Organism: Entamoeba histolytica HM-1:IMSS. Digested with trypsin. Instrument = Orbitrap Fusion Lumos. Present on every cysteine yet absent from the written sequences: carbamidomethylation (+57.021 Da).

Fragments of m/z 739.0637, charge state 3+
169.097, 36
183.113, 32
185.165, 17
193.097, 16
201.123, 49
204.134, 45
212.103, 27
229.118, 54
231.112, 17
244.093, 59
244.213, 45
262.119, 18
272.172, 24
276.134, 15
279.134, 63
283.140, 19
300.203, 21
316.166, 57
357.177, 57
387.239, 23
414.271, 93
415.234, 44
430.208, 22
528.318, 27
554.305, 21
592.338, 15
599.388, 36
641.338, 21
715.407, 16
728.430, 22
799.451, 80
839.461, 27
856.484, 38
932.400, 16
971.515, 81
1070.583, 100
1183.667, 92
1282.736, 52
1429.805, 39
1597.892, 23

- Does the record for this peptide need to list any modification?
  No.

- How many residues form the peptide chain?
  Peptide length = 20 residues.

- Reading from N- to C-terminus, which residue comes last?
  The residue is lysine (K).

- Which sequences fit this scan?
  {"LDQFNPAFVIVDQEGKPIGK": 0.99}

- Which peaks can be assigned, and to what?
  1070.583 = y10; 414.271 = y4; 1183.667 = y11; 971.515 = y9; 799.451 = y15++; 244.093 = internal-DQ; 316.166 = internal-PAF; 357.177 = b3; 229.118 = b2; 1282.736 = y12; 201.123 = a2; 204.134 = y2; 415.234 = internal-PAFV; 1429.805 = y13; 856.484 = y8; 169.097 = internal-PA; 599.388 = y6; 528.318 = internal-PAFVI; 212.103 = internal-NP; 839.461 = y8-NH3; 1597.892 = y15; 430.208 = internal-FNPA; 728.430 = y7; 283.140 = internal-NPA; 262.119 = internal-FN; 715.407 = y13++; 276.134 = internal-QF; 592.338 = y11++

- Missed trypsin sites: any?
  None present.

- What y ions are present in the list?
  y2, y4, y6, y7, y8, y9, y10, y11, y12, y13 and y15.

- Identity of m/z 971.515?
  Assignment for m/z 971.515: y9, i.e. the last 9 residues (DQEGKPIGK), charge 1+.